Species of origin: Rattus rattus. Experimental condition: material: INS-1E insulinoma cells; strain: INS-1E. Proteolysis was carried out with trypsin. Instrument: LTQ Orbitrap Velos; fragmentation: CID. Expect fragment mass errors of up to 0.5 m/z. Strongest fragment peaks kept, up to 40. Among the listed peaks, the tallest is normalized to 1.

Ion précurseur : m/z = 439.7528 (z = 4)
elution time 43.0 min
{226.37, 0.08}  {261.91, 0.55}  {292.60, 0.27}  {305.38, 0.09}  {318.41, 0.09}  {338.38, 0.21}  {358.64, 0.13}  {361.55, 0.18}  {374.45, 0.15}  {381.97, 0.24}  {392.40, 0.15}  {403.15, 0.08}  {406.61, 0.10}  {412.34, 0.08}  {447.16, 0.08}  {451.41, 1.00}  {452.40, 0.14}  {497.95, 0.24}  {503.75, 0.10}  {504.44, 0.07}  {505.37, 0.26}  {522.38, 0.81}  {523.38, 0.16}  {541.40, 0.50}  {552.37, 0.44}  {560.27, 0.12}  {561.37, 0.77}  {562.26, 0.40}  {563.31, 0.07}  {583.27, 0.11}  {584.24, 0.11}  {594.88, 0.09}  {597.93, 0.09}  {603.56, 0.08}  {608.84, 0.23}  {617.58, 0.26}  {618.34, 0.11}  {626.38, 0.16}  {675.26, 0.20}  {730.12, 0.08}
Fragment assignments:
451.41	y(1) +K[+304.2054]
226.37	y(1)(2+)
522.38	y(2) +A
261.91	y(2)(2+)
318.41	y(3)(2+) +I
497.95	y(6)(2+) +DED
541.40	y(7)(2+) +S
597.93	y(8)(2+) +L
626.38	y(9)(2+) +G
392.40	b(1) +[+304.2054]-S
505.37	b(2) +L
381.97	b(5)(2+) +GLS
503.75	b(7)(2+) +DE
561.37	b(8)(2+) +D
552.37	b(8)-H2O(2+)
452.40	y(1) M+1
523.38	y(2) M+1
Suggested sequence: [+304.2054]-SLGLSDEDIAK[+304.2054]
How sure: near certain, 99%
Calculated monoisotopic mass: 1754.9876 Da; Backbone bonds with an ion: 9 of 10; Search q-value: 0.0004; Neutral mass: 1754.982 Da